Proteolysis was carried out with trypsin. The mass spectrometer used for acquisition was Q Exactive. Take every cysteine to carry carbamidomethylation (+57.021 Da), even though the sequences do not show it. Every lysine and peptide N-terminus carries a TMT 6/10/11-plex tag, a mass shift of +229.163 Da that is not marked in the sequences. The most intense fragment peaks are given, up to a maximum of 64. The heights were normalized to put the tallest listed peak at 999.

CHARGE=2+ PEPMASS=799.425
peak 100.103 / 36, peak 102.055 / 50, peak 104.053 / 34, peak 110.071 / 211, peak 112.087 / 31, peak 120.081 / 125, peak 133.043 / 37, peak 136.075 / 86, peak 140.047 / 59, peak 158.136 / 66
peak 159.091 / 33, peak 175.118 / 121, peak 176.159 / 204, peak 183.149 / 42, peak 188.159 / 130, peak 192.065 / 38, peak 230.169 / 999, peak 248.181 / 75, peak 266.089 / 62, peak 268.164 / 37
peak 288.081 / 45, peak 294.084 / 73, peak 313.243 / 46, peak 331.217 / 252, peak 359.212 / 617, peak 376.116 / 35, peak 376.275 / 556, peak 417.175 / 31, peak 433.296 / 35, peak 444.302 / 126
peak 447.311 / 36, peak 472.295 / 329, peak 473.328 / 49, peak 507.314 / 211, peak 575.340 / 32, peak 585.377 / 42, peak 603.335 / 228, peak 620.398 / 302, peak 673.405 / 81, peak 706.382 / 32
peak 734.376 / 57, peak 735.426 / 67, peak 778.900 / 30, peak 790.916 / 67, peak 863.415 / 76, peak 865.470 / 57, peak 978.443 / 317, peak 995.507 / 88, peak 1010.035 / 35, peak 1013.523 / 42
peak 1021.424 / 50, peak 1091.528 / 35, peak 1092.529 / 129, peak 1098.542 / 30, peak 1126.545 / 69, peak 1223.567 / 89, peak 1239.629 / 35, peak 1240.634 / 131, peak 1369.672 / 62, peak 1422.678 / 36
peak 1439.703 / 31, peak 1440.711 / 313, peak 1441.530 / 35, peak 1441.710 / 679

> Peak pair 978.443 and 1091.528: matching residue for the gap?
The difference is 113.085, which corresponds to leucine or isoleucine (L/I), residue mass 113.084.

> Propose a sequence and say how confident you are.
EIMMEDIMK
Match confidence: high
Next best: n/a

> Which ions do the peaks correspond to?
230.17: whole tag; 359.21: b1; 376.28: y1; 472.30: b2; 978.44: b6; 620.40: y3; 331.22: a1; 603.34: b3; 507.31: y2; 444.30: a2; 995.51: y6; 863.42: b5; 1126.55: y7; 735.43: y4; 734.38: b4; 102.06: imm(E); 1091.53: b7; 1239.63: y8; 376.12: MED internal; 104.05: imm(M); 706.38: a4; 575.34: a3

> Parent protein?
Flavin-containing monooxygenase (NEMVEDRAFT_v1g231029, A7SWA5), residues 396 to 404.

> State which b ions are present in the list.
b1, b2, b3, b4, b5, b6 and b7.

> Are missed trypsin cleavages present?
None were missed.

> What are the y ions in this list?
y1, y2, y3, y4, y6, y7 and y8.